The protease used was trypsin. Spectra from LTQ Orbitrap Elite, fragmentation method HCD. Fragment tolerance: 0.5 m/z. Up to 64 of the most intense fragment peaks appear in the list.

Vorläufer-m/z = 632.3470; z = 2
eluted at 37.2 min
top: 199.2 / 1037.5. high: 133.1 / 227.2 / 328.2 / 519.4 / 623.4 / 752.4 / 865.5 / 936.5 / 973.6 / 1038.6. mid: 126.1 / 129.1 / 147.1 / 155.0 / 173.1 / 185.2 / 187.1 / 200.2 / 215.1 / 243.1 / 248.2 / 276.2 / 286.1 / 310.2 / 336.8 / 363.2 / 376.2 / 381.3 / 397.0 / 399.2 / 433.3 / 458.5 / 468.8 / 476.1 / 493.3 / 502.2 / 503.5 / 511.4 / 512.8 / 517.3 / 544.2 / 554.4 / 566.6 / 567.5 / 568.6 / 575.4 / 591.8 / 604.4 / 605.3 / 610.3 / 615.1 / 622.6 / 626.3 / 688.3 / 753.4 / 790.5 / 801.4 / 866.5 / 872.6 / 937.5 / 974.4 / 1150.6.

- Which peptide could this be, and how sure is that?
  IITALEM[Oxidation]LDTK
Probability correct: 99%

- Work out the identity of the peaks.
  m/z 129.1: y1-H2O
m/z 147.1: y1
m/z 199.2: a2
m/z 227.2: b2
m/z 248.2: y2
m/z 310.2: b3-H2O
m/z 328.2: b3
m/z 363.2: y3
m/z 381.3: b4-H2O
m/z 399.2: b4
m/z 433.3: y7++
m/z 468.8: y8++
m/z 519.4: y9++
m/z 752.4: y6
m/z 753.4: y6 isotope
m/z 865.5: y7
m/z 866.5: y7 isotope
m/z 936.5: y8
m/z 937.5: y8 isotope
m/z 1037.5: y9
m/z 1038.6: y9 isotope
m/z 1150.6: y10

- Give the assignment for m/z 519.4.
  At m/z 519.4 the ion is y9++, which denotes the last 9 residues (TALEMLDTK), charge 2+.

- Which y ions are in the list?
  y1, y2, y3, y6, y7, y8, y9 and y10.

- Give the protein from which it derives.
  Carboxyl transferase (Ccel_1738, B8I2U6, Ruminiclostridium cellulolyticum), residues 492 to 502.